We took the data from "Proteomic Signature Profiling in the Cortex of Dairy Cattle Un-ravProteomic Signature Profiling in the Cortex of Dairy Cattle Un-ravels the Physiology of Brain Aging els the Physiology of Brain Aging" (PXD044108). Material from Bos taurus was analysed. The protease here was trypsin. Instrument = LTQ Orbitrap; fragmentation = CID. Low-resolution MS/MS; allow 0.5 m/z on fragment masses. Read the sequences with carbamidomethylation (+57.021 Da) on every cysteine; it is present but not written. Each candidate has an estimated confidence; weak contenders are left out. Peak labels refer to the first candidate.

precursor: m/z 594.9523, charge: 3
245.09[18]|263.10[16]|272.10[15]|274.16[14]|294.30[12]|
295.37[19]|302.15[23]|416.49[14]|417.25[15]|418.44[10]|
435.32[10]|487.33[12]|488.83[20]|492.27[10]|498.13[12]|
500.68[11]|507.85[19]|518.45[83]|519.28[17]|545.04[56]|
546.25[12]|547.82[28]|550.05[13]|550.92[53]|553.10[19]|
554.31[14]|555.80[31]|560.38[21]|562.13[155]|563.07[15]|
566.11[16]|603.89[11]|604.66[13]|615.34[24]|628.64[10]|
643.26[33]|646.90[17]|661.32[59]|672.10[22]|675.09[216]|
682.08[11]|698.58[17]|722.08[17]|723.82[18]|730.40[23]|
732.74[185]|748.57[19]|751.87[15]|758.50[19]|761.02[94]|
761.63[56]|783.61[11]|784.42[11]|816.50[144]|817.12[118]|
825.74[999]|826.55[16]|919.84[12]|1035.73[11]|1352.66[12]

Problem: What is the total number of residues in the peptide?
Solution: 16 residues long.

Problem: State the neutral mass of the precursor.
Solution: In daltons, 1781.835, from (m/z − 1.00728) × 3.

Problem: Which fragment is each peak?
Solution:
- 661.32: y6
- 518.45: b9^2
- 732.74: b13^2
- 761.02: b14^2 +G
- 825.74: b15^2 +E
- 550.92: b15^3
- 302.15: y3-H2O
- 643.26: y6-H2O
- 730.40: y7-H2O
- 816.50: b15-H2O^2
- 562.13: b10^2 or y15^3
- 675.09: b12^2 or y12^2

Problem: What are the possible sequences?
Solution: VVVHKETEISPEDGED
Confidence: 99%
Other candidates: -

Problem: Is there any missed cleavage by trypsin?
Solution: 1 in total, after K5.

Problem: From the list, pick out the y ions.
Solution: y6.

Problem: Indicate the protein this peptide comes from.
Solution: Protein 4.1 (EPB41L3, E1B7S3), residues 1080 to 1095.